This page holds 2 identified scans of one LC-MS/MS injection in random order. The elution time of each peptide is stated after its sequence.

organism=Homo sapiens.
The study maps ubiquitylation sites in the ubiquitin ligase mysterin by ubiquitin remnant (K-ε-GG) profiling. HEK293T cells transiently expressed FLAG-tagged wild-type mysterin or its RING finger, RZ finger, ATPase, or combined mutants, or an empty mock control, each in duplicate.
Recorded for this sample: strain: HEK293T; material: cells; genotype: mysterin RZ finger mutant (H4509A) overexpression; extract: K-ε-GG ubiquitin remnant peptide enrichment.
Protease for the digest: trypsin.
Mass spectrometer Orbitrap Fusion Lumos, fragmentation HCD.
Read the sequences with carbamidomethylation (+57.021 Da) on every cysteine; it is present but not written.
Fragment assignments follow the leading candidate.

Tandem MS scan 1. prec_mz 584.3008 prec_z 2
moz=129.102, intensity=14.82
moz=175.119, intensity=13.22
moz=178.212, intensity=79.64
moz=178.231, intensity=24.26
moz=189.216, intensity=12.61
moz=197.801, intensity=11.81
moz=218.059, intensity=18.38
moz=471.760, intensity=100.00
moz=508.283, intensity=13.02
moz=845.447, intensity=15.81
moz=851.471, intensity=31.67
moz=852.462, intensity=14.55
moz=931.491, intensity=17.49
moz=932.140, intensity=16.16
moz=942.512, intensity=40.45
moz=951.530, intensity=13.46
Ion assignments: 851.471 = y6, 218.059 = b2, 175.119 = y1, 508.283 = y4
Proposed sequence: GCVTK(gg)IYGR
Match confidence: confident
Elution time: 39.9 minutes

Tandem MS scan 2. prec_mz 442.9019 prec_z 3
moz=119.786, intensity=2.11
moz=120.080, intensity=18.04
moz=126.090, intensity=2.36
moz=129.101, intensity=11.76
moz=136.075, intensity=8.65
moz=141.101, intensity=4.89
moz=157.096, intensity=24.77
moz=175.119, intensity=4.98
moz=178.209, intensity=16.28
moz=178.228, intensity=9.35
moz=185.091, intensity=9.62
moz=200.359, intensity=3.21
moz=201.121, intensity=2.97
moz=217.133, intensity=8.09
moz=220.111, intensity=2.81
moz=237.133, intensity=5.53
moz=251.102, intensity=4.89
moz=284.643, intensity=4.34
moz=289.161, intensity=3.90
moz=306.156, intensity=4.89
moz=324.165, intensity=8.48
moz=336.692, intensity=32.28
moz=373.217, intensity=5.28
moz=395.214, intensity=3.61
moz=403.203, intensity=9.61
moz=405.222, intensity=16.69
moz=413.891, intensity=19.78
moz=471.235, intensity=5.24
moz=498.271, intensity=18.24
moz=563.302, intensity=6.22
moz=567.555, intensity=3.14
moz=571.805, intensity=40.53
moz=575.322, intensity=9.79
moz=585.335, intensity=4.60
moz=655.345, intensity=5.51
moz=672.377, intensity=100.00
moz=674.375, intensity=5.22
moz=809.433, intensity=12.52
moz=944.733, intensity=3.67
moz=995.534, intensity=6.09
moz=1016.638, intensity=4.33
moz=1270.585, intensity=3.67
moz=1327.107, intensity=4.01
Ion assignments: 672.377 = y5, 571.805 = y9^2+, 336.692 = y5^2+, 157.096 = a2, 413.891 = y10^3+, 498.271 = y8^2+, 120.080 = F immonium, 405.222 = y6^2+, 809.433 = y6, 575.322 = y4, 185.091 = b2, 324.165 = internal SVH, 995.534 = y8, 237.133 = internal VH, 655.345 = y5-17, 471.235 = internal FSVH, 175.119 = y1, 306.156 = internal SVH-18
Proposed sequence: SPFSVHPK(gg)TGR
Match confidence: confident
Elution time: 38.6 minutes